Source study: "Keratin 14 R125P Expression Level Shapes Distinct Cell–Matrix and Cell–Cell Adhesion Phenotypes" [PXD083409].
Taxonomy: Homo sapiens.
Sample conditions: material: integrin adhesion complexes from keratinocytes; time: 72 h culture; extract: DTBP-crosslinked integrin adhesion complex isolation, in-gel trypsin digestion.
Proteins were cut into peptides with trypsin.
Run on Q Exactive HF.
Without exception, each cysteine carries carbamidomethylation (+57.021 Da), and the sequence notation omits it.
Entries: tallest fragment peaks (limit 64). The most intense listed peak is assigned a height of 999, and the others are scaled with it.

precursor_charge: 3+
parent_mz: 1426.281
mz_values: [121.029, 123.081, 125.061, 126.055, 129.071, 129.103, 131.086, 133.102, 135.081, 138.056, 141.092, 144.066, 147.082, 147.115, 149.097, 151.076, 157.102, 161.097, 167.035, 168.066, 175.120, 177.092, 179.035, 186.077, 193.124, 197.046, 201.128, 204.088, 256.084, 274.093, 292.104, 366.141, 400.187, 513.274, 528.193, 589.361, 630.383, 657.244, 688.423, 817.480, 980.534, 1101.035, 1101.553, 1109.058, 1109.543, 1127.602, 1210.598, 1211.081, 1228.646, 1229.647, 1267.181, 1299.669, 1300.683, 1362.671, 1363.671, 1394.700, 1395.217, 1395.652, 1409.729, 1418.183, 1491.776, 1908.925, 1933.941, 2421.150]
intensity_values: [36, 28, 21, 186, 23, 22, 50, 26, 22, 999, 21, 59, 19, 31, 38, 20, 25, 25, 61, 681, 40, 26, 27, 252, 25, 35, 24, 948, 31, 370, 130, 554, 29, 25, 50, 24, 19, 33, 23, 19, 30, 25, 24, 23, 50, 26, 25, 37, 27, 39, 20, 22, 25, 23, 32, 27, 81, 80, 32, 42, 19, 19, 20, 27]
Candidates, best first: {"AQEALSM[Oxidation]GNATFYEVESILK, glycosylated (about 2060 Da of glycan, composition uncertain)": "90%"}
Precursor neutral mass: 4275.821 Da
Assigned peaks: 129.103: y1-H2O, 138.056: oxonium HexNAc fragment, 144.066: oxonium HexNAc fragment, 147.115: y1, 168.066: oxonium HexNAc-2H2O, 186.077: oxonium HexNAc-H2O, 204.088: oxonium HexNAc, 274.093: oxonium NeuAc-H2O, 292.104: oxonium NeuAc, 366.141: oxonium HexHexNAc, 400.187: b4, 513.274: b5, 528.193: oxonium Hex2HexNAc, 589.361: y5, 657.244: oxonium HexHexNAcNeuAc, 688.423: y6, 817.480: y7, 980.534: y8, 1109.058: Y0++, 1127.602: y9, 1210.598: Y1++, 1228.646: y10, 1229.647: y10 iso1, 1299.669: y11, 1300.683: y11 iso1